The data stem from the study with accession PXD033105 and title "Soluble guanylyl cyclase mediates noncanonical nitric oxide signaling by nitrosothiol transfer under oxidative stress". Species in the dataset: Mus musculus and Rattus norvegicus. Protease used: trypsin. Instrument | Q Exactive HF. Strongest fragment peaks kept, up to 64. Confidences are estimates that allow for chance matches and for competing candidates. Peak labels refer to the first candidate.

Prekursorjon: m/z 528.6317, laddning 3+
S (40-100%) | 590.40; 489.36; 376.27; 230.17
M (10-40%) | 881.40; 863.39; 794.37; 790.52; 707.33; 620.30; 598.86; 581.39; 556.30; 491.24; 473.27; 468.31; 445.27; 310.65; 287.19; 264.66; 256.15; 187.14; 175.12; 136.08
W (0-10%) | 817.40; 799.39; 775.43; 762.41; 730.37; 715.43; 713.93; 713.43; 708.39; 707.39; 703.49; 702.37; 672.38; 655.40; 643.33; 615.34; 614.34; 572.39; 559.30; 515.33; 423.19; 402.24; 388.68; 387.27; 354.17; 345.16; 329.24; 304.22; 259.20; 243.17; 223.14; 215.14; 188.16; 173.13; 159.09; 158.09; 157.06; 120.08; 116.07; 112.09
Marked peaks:
Imm-W	159.09
LT-CO internal	187.14
LT internal	215.14
cleaved tag	230.17
a1+	259.20
b1+	287.19
y1+	376.27
a2+	445.27
b2+	473.27
y2+	489.36
b3-CH4SO+	556.30
y3-H2O+	572.39
y3+	590.40
b3+	620.30
b4-CH4SO+	643.33
y4+	703.49
b4+	707.33
b5-CH4SO+	730.37
y5+	790.52
b5+	794.37
b6-CH4SO+	817.40
b6-H2O+	863.39
b6+	881.40
Leading candidate: (+229.16)-GWM(+15.99)SSSLTLK(+229.16)
Assignment confidence: 99%
Formula: C65[13C]8H120N14[15N]2O20S
Precursor mass error: -3.9 ppm
Backbone bonds with an ion: 9 of 9
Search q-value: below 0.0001
Taxon: Rattus norvegicus
Precursor neutral mass: 1582.873 Da
Residues the ladder does not order: none